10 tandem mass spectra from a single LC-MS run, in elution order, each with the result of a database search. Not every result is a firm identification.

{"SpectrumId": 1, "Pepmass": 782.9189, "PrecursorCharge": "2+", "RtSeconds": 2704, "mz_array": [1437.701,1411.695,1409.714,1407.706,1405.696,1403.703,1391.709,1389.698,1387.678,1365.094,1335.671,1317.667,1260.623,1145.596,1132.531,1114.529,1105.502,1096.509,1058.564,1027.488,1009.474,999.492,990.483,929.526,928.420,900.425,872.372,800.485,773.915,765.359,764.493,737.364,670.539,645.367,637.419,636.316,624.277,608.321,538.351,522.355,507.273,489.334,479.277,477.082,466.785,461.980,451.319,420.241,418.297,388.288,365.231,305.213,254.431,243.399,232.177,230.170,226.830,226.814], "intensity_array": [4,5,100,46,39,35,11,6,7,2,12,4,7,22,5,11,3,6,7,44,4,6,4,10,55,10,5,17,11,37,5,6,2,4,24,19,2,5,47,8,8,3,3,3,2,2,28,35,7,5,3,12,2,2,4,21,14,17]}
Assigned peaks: 928.420 b5, 538.351 y2, 1027.488 b6, 765.359 b4, 420.241 b1, 451.319 y1, 637.419 y3, 1145.596 y7, 636.316 b3, 800.485 y4, 305.213 cleaved tag, 1114.529 b7, 773.915 prec-H2O^2, 900.425 a5, 929.526 y5, 507.273 b2, 1058.564 y6, 737.364 a4, 999.492 a6, 1096.509 b7-H2O, 608.321 a3, 1009.474 b6-H2O, 479.277 a2
Top candidate: [+304.2071]-DSQ[+0.9840]EYVSK[+304.2071] (confident, 99%)

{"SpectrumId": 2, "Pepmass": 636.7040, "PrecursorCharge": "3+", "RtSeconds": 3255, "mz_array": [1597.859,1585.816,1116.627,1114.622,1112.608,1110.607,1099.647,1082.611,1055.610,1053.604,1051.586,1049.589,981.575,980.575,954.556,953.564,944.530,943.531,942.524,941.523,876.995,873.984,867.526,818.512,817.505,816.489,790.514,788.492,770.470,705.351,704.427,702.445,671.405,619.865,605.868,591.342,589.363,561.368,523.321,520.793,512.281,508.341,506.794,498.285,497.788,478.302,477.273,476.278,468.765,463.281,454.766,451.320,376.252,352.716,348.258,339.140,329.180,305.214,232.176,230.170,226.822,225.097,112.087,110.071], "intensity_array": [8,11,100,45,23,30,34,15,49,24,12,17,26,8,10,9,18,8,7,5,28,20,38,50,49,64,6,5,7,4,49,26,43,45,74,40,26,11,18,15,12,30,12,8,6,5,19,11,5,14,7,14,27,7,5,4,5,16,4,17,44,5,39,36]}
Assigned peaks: 816.489 b5, 671.405 y3, 867.526 y5, 110.071 immonium H, 508.341 y2, 589.363 b3, 702.445 b4, 477.273 b6^2, 305.214 cleaved tag, 520.793 b7^2, 451.320 y1, 512.281 b7-NH3^2, 476.278 b2, 561.368 a3, 954.556 y6, 770.470 y4, 468.765 b6-NH3^2, 788.492 a5, 339.140 int(NHS)
Top candidate: [+304.2071]-NGLINHSPVYGK[+304.2071] selected as M+1 (confident, 99%)

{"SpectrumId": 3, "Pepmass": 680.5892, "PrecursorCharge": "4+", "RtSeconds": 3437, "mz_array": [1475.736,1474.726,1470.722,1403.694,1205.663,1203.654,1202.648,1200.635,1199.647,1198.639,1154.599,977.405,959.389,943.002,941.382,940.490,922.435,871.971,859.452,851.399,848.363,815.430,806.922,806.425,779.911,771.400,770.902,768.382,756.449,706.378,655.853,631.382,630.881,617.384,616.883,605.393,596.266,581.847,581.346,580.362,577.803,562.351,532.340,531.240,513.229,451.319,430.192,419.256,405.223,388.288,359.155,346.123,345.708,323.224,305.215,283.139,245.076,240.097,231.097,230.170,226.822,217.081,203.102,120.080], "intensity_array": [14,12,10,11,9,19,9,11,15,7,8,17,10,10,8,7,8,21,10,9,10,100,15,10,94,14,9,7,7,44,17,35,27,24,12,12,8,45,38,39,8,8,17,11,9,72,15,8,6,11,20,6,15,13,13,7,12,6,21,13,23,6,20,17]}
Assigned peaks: 815.430 y11^2, 779.911 y10^2, 451.319 y1, 706.378 y9^2, 580.362 y2, 871.971 y12^2, 231.097 b2, 203.102 a2, 359.155 b3, 120.080 immonium F, 977.405 b9, 655.853 y8^2, 430.192 b4, 345.708 y3-H2O^2, 806.922 y11-NH3^2, 771.400 y10-NH3^2, 305.215 cleaved tag, 245.076 int(DE), 531.240 b5, 806.425 y11-H2O^2, 959.389 b9-H2O, 848.363 b8, 770.902 y10-H2O^2, 513.229 b5-H2O, 562.351 y2-H2O, 577.803 y7^2, 1154.599 y7, 346.123 int(TDE), 217.081 int(TD), 405.223 int(FTR)
Top candidate: TEQATTTDELAFTRPYGEQEK[+304.2071] (confident, 99%)

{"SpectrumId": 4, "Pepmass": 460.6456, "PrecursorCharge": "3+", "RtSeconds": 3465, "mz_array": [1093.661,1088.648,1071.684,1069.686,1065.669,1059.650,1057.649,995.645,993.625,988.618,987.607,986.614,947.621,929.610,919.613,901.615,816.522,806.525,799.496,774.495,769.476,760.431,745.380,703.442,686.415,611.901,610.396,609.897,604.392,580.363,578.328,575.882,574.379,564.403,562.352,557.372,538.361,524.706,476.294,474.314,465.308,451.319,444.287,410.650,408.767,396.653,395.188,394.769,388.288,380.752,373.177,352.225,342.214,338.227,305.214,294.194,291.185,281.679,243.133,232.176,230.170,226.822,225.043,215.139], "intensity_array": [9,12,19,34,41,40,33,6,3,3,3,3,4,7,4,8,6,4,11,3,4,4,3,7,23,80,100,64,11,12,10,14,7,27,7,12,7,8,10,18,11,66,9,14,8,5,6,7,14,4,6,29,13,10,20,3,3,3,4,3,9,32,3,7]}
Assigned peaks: nothing assigned
Top candidate: not identified

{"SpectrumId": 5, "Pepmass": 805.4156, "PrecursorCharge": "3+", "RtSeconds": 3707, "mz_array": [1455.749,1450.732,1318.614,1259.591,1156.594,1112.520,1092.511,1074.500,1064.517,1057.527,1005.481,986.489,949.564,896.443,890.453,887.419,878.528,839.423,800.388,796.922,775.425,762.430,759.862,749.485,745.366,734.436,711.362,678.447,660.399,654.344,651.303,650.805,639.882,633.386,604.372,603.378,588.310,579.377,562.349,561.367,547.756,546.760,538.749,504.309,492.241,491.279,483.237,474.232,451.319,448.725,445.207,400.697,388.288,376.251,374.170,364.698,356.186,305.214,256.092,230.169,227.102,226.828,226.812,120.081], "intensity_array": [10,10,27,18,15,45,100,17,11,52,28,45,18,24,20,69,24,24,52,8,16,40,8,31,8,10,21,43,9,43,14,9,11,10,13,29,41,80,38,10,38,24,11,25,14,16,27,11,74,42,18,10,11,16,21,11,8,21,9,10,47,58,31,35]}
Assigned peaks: 1092.511 b8, 579.377 y2, 451.319 y1, 678.447 y3, 562.349 y2-NH3, 120.081 immonium F, 749.485 y4, 603.378 b3, 1005.481 b7, 1318.614 b10, 504.309 b2, 878.528 y5, 374.170 int(PEF), 305.214 cleaved tag, 890.453 b6, 949.564 y6, 445.207 int(PEFA), 1074.500 b8-H2O, 376.251 b1, 775.425 b5, 1064.517 a8, 561.367 y2-H2O, 660.399 b4
Top candidate: [+304.2071]-AQVGN[+0.9840]DDSPEFAEAVQK[+304.2071] (confident, 99%)

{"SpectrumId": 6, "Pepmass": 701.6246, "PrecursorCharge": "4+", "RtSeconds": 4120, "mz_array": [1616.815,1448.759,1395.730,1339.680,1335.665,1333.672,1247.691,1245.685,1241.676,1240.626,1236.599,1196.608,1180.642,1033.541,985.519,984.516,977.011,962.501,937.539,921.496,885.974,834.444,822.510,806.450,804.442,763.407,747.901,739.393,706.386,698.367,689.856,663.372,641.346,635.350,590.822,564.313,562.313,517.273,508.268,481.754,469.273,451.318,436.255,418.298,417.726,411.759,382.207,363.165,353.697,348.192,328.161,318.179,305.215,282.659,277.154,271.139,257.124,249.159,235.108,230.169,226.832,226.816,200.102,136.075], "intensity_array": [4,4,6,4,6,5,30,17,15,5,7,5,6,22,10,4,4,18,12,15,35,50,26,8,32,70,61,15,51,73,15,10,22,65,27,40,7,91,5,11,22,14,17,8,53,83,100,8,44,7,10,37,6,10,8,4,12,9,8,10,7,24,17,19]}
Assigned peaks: 411.759 y5^2, 698.367 y10^2, 763.407 b5, 635.350 b3, 747.901 y11^2, 706.386 b4, 834.444 b6, 564.313 b2, 885.974 y13^2, 804.442 y12^2, 590.822 y8^2, 822.510 y5, 641.346 y9^2, 469.273 y6^2, 1033.541 b8, 136.075 immonium Y, 962.501 b7, 436.255 b1, 200.102 int(QA), 739.393 y11-NH3^2, 689.856 y10-NH3^2, 921.496 y14^2, 257.124 int(GAQ), 937.539 y6, 985.519 y15^2, 328.161 int(QAAG), 249.159 int(YL-CO), 277.154 int(YL), 806.450 a6, 235.108 int(AY), 363.165 int(QAY), 562.313 y7^2, 348.192 int(AYL), 1395.730 y10, 305.215 cleaved tag, 1180.642 y8, 1196.608 b9, 977.011 y15-NH3^2, 271.139 int(QAA)
Top candidate: [+304.2071]-MQAAGAQAYLVNTGWN[+0.9840]GTGK[+304.2071]R (confident, 99%)

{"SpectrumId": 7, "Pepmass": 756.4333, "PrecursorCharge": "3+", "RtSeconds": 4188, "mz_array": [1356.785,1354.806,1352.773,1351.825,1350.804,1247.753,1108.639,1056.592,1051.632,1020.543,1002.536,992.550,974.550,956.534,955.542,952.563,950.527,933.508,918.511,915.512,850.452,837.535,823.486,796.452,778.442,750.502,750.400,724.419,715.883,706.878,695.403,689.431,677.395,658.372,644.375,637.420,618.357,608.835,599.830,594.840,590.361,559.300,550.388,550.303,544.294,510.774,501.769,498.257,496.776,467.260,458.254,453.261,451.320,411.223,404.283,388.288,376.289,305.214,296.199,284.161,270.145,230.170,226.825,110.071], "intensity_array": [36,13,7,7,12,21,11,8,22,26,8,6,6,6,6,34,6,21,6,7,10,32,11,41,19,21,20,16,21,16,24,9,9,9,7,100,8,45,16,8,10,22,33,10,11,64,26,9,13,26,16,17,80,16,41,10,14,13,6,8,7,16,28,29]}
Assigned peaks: nothing assigned
Top candidate: no reliable match

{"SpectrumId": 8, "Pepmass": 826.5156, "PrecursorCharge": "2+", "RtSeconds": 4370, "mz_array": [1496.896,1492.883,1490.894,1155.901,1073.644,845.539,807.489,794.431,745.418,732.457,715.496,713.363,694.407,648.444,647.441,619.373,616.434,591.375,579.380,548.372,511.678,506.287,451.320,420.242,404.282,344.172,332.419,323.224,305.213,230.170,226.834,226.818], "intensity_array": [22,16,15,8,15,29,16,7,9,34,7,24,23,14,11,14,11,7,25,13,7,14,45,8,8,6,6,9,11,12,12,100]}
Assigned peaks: 451.320 y1, 732.457 b4, 845.539 b5, 579.380 y3, 694.407 y4, 807.489 y5, 1073.644 b7, 619.373 b3, 506.287 b2, 305.213 cleaved tag, 591.375 a3
Top candidate: [+304.2071]-SNILIIN[+0.9840]GAK[+304.2071] (confident, 98%)

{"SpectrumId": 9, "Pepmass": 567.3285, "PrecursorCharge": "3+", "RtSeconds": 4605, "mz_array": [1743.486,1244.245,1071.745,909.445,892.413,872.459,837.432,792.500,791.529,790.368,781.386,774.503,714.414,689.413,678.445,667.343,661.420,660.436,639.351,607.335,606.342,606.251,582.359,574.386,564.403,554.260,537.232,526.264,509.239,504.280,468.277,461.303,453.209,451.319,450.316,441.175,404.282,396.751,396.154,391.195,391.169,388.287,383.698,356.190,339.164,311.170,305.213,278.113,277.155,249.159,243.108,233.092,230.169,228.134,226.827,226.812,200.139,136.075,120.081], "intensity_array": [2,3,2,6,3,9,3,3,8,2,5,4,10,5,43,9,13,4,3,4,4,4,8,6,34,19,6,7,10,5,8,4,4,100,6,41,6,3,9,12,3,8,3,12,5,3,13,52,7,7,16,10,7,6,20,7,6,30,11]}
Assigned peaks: 451.319 y1, 278.113 b2, 678.445 y3, 441.175 b3, 564.403 y2, 136.075 immonium Y, 554.260 b4, 243.108 int(NQ), 305.213 cleaved tag, 661.420 y3-NH3, 391.195 int(NYL), 356.190 int(INQ), 667.343 b5, 791.529 y4, 249.159 int(YL-CO), 526.264 a4, 277.155 int(YL), 200.139 int(IN-CO), 909.445 b7, 228.134 int(IN), 537.232 b4-NH3, 504.280 int(NYLI), 781.386 b6, 774.503 y4-NH3, 660.436 y3-H2O, 892.413 b7-NH3, 639.351 a5
Top candidate: YNYLINQLNIK[+304.2071] (confident, 99%)

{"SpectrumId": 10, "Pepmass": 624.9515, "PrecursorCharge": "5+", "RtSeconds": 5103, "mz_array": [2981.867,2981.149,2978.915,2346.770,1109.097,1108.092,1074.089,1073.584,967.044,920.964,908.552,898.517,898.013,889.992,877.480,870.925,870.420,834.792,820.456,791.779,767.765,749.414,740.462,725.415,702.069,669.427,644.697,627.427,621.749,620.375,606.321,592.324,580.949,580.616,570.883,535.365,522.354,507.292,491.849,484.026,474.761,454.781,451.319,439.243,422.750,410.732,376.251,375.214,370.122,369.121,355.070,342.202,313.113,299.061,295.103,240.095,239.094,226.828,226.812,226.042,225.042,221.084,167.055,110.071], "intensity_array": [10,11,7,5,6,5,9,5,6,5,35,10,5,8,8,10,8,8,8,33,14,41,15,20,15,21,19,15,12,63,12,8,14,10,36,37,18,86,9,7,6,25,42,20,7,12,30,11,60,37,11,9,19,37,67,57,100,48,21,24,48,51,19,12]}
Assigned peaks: 507.292 b2, 620.375 b3, 451.319 y1, 749.414 b4, 535.365 y4^2, 570.883 y5^2, 376.251 b1, 644.697 y11^3, 627.427 y6^2, 767.765 y16^3, 110.071 immonium H, 898.517 y10^2 13C, 870.925 b14^2 13C, 491.849 y3^2, 820.456 b5, 870.420 b14^2, 877.480 b6, 898.013 y10^2
Top candidate: [+304.2071]-AMIEAGAAAVHFEDQLASVK[+304.2071]K[+304.2071] + a sodium ion in place of a proton (+21.982 Da) (site open) (probable, 90%)

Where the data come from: The protease used was trypsin. Data were collected on Orbitrap Fusion Lumos.